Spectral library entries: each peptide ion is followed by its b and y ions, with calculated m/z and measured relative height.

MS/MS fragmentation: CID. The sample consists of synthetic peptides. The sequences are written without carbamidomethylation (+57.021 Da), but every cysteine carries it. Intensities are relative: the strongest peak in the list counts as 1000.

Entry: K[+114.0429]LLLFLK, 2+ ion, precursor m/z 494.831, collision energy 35
842.55 / 420 (b6)
746.52 / 130 (y6)
729.47 / 320 (b5)
633.43 / 1000 (y5)
582.40 / 250 (b4)
520.35 / 440 (y4)
469.31 / 360 (b3)
407.27 / 460 (y3)
373.76 / 30 (y6 2+)
356.23 / 300 (b2)
260.20 / 220 (y2)
147.11 / 70 (y1)

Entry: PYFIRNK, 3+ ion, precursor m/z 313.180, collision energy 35
530.34 / 90 (y4)
420.74 / 1000 (y6 2+)
417.26 / 60 (y3)
408.19 / 20 (b3)
396.21 / 180 (b6 2+)
339.19 / 660 (b5 2+)
265.67 / 30 (y4 2+)
261.12 / 120 (b2)
209.13 / 20 (y3 2+)
147.11 / 60 (y1)

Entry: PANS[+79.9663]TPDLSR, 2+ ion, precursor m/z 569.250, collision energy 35
1040.44 / 10 (y9)
969.40 / 30 (y8)
963.38 / 10 (b9)
876.35 / 30 (b8)
855.36 / 20 (y7)
763.27 / 40 (b7)
688.36 / 100 (y6)
587.31 / 260 (y5)
551.19 / 100 (b5)
520.72 / 1000 (y9 2+)
490.26 / 20 (y4)
485.21 / 20 (y8 2+)
450.14 / 20 (b4)
375.24 / 120 (y3)
283.14 / 90 (b3)
262.15 / 30 (y2)
175.12 / 10 (y1)
169.10 / 20 (b2)

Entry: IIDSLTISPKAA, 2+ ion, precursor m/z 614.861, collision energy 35
1139.67 / 24 (b11)
1115.63 / 48 (y11)
1068.63 / 95 (b10)
1002.55 / 917 (y10)
940.53 / 24 (b9)
887.52 / 167 (y9)
843.48 / 214 (b8)
800.49 / 179 (y8)
756.45 / 286 (b7)
687.40 / 821 (y7)
643.37 / 226 (b6)
586.36 / 857 (y6)
570.34 / 679 (b11 2+)
558.32 / 179 (y11 2+)
542.32 / 322 (b5)
534.82 / 48 (b10 2+)
501.78 / 107 (y10 2+)
473.27 / 1000 (y5)
429.23 / 155 (b4)
400.75 / 333 (y8 2+)
386.24 / 536 (y4)
342.20 / 83 (b3)
289.19 / 83 (y3)
227.18 / 143 (b2)

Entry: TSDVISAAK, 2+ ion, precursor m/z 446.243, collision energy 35
790.43 / 80 (y8)
745.37 / 70 (b8)
703.40 / 1000 (y7)
674.34 / 30 (b7)
603.30 / 30 (b6)
588.37 / 230 (y6)
516.27 / 100 (b5)
489.30 / 470 (y5)
403.18 / 210 (b4)
395.72 / 40 (y8 2+)
376.22 / 250 (y4)
352.20 / 20 (y7 2+)
304.11 / 160 (b3)
289.19 / 40 (y3)
218.15 / 20 (y2)
189.09 / 290 (b2)
147.11 / 50 (y1)

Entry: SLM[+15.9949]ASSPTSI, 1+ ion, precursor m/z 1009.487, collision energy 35
878.39 / 450 (b9)
809.37 / 330 (y8)
791.36 / 350 (b8)
690.31 / 10 (b7)
662.34 / 330 (y7)
593.26 / 370 (b6)
591.30 / 70 (y6)
506.23 / 50 (b5)
504.27 / 490 (y5)
419.20 / 80 (b4)
417.23 / 1000 (y4)
348.16 / 30 (b3)
320.18 / 40 (y3)

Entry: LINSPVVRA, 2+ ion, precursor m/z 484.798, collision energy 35
855.50 / 20 (y8)
742.42 / 1000 (y7)
723.44 / 50 (b7)
628.38 / 200 (y6)
624.37 / 10 (b6)
541.35 / 380 (y5)
444.29 / 20 (y4)
440.27 / 150 (b8 2+)
428.25 / 260 (b4)
371.71 / 50 (y7 2+)
345.22 / 30 (y3)
341.22 / 130 (b3)
314.69 / 20 (y6 2+)
271.18 / 10 (y5 2+)
246.16 / 110 (y2)
227.18 / 330 (b2)

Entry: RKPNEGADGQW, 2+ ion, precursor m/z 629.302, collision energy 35
1053.51 / 190 (b10)
973.40 / 190 (y9)
925.45 / 120 (b9)
876.35 / 20 (y8)
868.43 / 850 (b8)
762.31 / 40 (y7)
753.40 / 210 (b7)
682.36 / 70 (b6)
625.34 / 20 (b5)
576.24 / 40 (y5)
551.25 / 60 (y10 2+)
527.26 / 1000 (b10 2+)
505.20 / 100 (y4)
496.30 / 190 (b4)
463.23 / 80 (b9 2+)
434.72 / 230 (b8 2+)
390.18 / 90 (y3)
377.20 / 30 (b7 2+)
333.16 / 30 (y2)
285.20 / 140 (b2)
205.10 / 70 (y1)

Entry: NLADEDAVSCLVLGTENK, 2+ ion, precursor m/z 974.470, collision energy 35
1720.81 / 38 (y16)
1649.77 / 77 (y15)
1558.74 / 38 (b15)
1534.74 / 77 (y14)
1457.69 / 77 (b14)
1405.70 / 77 (y13)
1400.67 / 308 (b13)
1290.67 / 154 (y12)
1287.59 / 385 (b12)
1219.64 / 231 (y11)
1188.52 / 115 (b11)
1120.57 / 1000 (y10)
1033.53 / 192 (y9)
915.41 / 77 (b9)
873.50 / 115 (y8)
860.91 / 77 (y16 2+)
828.37 / 308 (b8)
760.42 / 192 (y7)
729.30 / 77 (b7)
661.35 / 654 (y6)
658.27 / 77 (b6)
610.32 / 115 (y11 2+)
560.79 / 115 (y10 2+)
548.27 / 539 (y5)
543.24 / 77 (b5)
491.25 / 115 (y4)
414.20 / 77 (b4)
390.20 / 38 (y3)

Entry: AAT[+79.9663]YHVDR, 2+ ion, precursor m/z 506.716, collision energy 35
870.35 / 80 (y6)
838.31 / 410 (b7)
723.29 / 130 (b6)
689.34 / 580 (y5)
624.22 / 220 (b5)
526.27 / 1000 (y4)
487.16 / 370 (b4)
471.20 / 210 (y7 2+)
435.68 / 660 (y6 2+)
419.66 / 150 (b7 2+)
389.21 / 890 (y3)
362.15 / 40 (b6 2+)
345.17 / 290 (y5 2+)
324.10 / 220 (b3)
312.61 / 60 (b5 2+)
290.15 / 250 (y2)
263.64 / 100 (y4 2+)
175.12 / 530 (y1)

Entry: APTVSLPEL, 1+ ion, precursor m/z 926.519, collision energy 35
855.48 / 10 (y8)
795.42 / 206 (b8)
758.43 / 21 (y7)
666.38 / 21 (b7)
657.38 / 31 (y6)
569.33 / 1000 (b6)
558.31 / 52 (y5)
471.28 / 93 (y4)
456.25 / 52 (b5)
369.21 / 52 (b4)
358.20 / 268 (y3)
270.14 / 10 (b3)

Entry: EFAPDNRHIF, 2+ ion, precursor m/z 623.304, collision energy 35
1080.52 / 19 (b9)
969.49 / 93 (y8)
967.44 / 204 (b8)
898.45 / 537 (y7)
801.40 / 56 (y6)
686.37 / 185 (y5)
572.33 / 19 (y4)
560.24 / 37 (b5)
558.78 / 222 (y9 2+)
540.76 / 1000 (b9 2+)
485.25 / 370 (y8 2+)
484.22 / 315 (b8 2+)
449.73 / 500 (y7 2+)
416.23 / 37 (y3)
401.20 / 19 (y6 2+)
348.16 / 56 (b3)
343.69 / 56 (y5 2+)
279.17 / 74 (y2)
277.12 / 93 (b2)

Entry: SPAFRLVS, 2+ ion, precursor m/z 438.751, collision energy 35
771.45 / 110 (b7)
692.41 / 260 (y6)
672.38 / 120 (b6)
621.37 / 170 (y5)
559.30 / 60 (b5)
474.30 / 70 (y4)
403.20 / 30 (b4)
395.23 / 330 (y7 2+)
386.23 / 1000 (b7 2+)
346.71 / 60 (y6 2+)
336.70 / 60 (b6 2+)
280.15 / 40 (b5 2+)
256.13 / 80 (b3)
237.66 / 20 (y4 2+)
205.12 / 20 (y2)
185.09 / 120 (b2)

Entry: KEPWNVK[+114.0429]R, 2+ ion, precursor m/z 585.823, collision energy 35
1042.54 / 120 (y7)
996.53 / 20 (b7)
913.50 / 1000 (y6)
816.45 / 70 (y5)
754.39 / 20 (b6)
655.32 / 10 (b5)
630.37 / 120 (y4)
541.28 / 30 (b4)
521.78 / 60 (y7 2+)
516.33 / 70 (y3)
498.77 / 10 (b7 2+)
457.25 / 900 (y6 2+)
417.26 / 100 (y2)
408.73 / 40 (y5 2+)
258.14 / 60 (b2)
175.12 / 20 (y1)